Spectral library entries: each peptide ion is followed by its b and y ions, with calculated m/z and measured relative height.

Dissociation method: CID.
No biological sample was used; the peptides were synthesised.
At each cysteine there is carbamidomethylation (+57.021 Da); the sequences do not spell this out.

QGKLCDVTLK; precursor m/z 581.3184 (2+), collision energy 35
460.313/100 = y4
488.778/67 = y8(2+)
508.266/33 = b9(2+)
517.289/33 = y9(2+)
735.371/33 = y6
848.455/33 = y7

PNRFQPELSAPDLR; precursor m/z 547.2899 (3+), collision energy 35
175.119/9 = y1
212.103/4 = b2
250.645/19 = y4(2+)
258.140/3 = b4(2+)
286.164/6 = y5(2+)
288.203/65 = y2
322.169/8 = b5(2+)
329.680/5 = y6(2+)
368.204/5 = b3
370.696/10 = b6(2+)
386.222/8 = y7(2+)
403.230/5 = y3
435.217/68 = b7(2+)
450.743/4 = y8(2+)
491.759/54 = b8(2+)
499.269/48 = y9(2+)
500.283/100 = y4
515.273/25 = b4
535.275/49 = b9(2+)
563.299/8 = y10(2+)
571.320/80 = y5
619.320/6 = b11(2+)
636.833/3 = y11(2+)
643.331/76 = b5
658.352/76 = y6
676.833/70 = b12(2+)
714.883/9 = y12(2+)
733.375/6 = b13(2+)
740.384/4 = b6
771.436/52 = y7
869.426/5 = b7
900.479/6 = y8
982.510/6 = b8
997.531/6 = y9

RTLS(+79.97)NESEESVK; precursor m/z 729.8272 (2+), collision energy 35
246.181/7 = y2
258.156/8 = b2
333.213/56 = y3
339.669/6 = y6(2+)
371.240/49 = b3
404.190/2 = y7(2+)
461.212/26 = y8(2+)
462.256/81 = y4
499.203/9 = b8(2+)
538.238/2 = b4
544.711/14 = y9(2+)
563.724/29 = b9(2+)
591.298/27 = y5
601.253/23 = y10(2+)
607.240/34 = b10(2+)
651.777/26 = y11(2+)
652.281/38 = b5
656.774/8 = b11(2+)
678.330/82 = y6
781.324/27 = b6
807.373/25 = y7
868.356/8 = b7
921.416/100 = y8
997.399/33 = b8
1088.414/22 = y9
1126.441/33 = b9
1201.498/19 = y10
1213.473/9 = b10
1302.546/11 = y11
1312.542/34 = b11

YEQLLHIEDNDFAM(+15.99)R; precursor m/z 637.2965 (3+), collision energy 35
293.113/24 = b2
322.154/3 = y2
385.169/1 = y6(2+)
393.191/16 = y3
421.172/8 = b3
442.682/2 = y7(2+)
507.203/1 = y8(2+)
513.766/8 = b8(2+)
534.256/8 = b4
540.260/24 = y4
563.745/6 = y9(2+)
571.280/9 = b9(2+)
628.301/5 = b10(2+)
647.340/3 = b5
655.287/7 = y5
685.815/16 = b11(2+)
688.817/22 = y11(2+)
745.359/35 = y12(2+)
759.349/4 = b12(2+)
769.330/11 = y6
784.399/7 = b6
809.388/100 = y13(2+)
868.385/2 = b14(2+)
873.909/17 = y14(2+)
884.357/11 = y7
897.483/3 = b7
1013.399/8 = y8
1026.526/3 = b8
1126.483/3 = y9
1141.552/2 = b9

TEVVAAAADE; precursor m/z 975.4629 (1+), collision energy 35
330.166/1 = b3
405.162/1 = y4
429.234/2 = b4
476.199/4 = y5
500.271/6 = b5
547.236/13 = y6
571.309/18 = b6
642.346/43 = b7
646.304/10 = y7
713.383/70 = b8
745.373/7 = y8
828.410/100 = b9